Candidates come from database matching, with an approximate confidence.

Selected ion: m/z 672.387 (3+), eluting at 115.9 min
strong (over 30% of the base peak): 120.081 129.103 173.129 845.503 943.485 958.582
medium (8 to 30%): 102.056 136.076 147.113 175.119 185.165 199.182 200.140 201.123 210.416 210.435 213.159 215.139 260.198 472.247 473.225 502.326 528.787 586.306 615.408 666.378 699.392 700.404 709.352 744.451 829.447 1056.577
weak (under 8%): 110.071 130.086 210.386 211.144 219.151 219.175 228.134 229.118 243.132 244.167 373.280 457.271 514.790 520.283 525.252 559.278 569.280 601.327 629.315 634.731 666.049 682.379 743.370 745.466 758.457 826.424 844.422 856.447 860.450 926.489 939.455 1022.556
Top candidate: SLNKASVENLLTEIEILK at M+1, probability 0.90
PTMs: none
Backbone bonds with an ion: 13 of 17
Protein's organism: Homo sapiens
Fragment assignments: 102.056 [Imm-E]; 129.103 [y(1)-H2O]; 130.086 [y(1)-NH3]; 147.113 [y(1)]; 173.129 [a(2)]; 200.140 [int(KA)]; 201.123 [b(2)]; 215.139 [int(LT)]; 228.134 [int(LN)]; 229.118 [int(VE)]; 260.198 [y(2)]; 373.280 [y(3)]; 472.247 [b(9)²⁺]; 473.225 [int(TEIE)]; 502.326 [y(4)]; 520.283 [b(10)-NH3²⁺]; 528.787 [b(10)²⁺]; 601.327 [b(6)]; 615.408 [y(5)]; 666.049 [precursor-H2O³⁺]; 666.378 [precursor-NH3³⁺]; 682.379 [b(7)-H2O]; 700.404 [b(7)]; 744.451 [y(6)]; 829.447 [b(8)]; 845.503 [y(7)]; 943.485 [b(9)]; 958.582 [y(8)]; 1056.577 [b(10)]

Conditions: Taxonomy: Homo sapiens. Experimental condition: material: cultured breast cancer cells. Digestion: trypsin. Fragmentation was done with HCD.